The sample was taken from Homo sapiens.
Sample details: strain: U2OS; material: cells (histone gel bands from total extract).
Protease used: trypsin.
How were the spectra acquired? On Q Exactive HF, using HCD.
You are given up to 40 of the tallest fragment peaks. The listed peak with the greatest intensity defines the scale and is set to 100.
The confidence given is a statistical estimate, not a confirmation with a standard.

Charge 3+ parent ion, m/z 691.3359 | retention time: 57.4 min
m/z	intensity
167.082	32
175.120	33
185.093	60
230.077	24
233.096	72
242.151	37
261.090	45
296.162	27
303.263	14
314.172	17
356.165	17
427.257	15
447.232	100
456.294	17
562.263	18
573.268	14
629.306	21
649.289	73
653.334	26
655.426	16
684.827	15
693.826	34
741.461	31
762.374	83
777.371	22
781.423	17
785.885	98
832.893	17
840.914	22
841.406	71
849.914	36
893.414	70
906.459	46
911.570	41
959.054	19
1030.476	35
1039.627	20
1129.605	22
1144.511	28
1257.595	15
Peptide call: EMLQK(prop)ELNHMLSDTGNR
Probability correct: 90%
Mass error: +1.5 ppm
Explained intensity: 74%
Cleavages seen: 13 of 16
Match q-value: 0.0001
Source protein: Protein S100-A16 (S100A16, Q96FQ6)
Ion assignments:
175.120,y_1 +R
447.232,y_4 +TGN
562.263,y_5 +D
649.289,y_6 +S
762.374,y_7 +L
893.414,y_8 +M
1030.476,y_9 +H
1144.511,y_10 +N
1257.595,y_11 +L
629.306,y_11 2+
693.826,y_12 2+ +E
785.885,y_13 2+ +K(prop)
849.914,y_14 2+ +Q
906.459,y_15 2+ +L
261.090,b_2 +EM
684.827,y_12-H2O 2+
777.371,y_13-NH3 2+
840.914,y_14-H2O 2+
841.406,y_14-NH3 2+
356.165,b_3-H2O
233.096,a_2
242.151,int LQ
296.162,int K(prop)E-H2O
314.172,int K(prop)E
427.257,int K(prop)EL